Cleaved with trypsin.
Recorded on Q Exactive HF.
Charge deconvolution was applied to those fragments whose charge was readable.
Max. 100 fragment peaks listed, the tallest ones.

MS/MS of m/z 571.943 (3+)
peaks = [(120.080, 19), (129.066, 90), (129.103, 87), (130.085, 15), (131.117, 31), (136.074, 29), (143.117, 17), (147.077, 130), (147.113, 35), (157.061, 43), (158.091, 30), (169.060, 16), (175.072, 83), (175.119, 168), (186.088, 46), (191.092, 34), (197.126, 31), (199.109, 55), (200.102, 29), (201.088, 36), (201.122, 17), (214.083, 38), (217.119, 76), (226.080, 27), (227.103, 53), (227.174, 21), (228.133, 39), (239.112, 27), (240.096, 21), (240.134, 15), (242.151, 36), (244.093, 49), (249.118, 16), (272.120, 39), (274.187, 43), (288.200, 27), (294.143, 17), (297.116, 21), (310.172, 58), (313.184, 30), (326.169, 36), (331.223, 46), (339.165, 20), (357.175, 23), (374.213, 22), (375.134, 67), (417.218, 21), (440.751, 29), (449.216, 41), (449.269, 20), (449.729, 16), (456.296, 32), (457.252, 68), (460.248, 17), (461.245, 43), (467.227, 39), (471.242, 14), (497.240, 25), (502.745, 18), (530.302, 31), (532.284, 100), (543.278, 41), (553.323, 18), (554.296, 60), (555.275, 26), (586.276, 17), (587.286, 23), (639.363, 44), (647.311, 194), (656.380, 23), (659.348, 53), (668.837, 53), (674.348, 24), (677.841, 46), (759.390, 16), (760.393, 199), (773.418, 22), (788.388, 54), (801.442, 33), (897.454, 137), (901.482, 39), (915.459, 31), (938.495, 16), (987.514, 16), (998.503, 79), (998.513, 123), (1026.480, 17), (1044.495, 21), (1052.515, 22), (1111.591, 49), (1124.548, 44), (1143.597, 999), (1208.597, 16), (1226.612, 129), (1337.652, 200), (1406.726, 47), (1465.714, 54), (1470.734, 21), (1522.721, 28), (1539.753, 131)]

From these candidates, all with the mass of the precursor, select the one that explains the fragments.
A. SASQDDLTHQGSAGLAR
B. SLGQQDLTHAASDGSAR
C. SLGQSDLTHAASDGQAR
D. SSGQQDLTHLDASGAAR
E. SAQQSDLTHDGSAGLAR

SSGQQDLTHLDASGAAR, choice D.

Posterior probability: 99%
Ion assignments: 1337.65 is y13-NH3, 760.39 is y8, 647.31 is y7, 175.12 is y1, 897.45 is y9, 1539.75 is y15, 147.08 is a2, 1226.61 is y12, 532.28 is y6, 175.07 is b2, 998.50 is y10, 1465.71 is y14-NH3, 668.84 is y13-H2O++, 1111.59 is y11, 677.84 is y13++, 157.06 is b2-H2O, 461.25 is y5, 467.23 is int DLTH, 214.08 is b3-H2O, 158.09 is y1-NH3, 200.10 is int GAA, 1522.72 is y15-NH3, 357.18 is int QDL, 374.21 is y4, 1208.60 is y12-H2O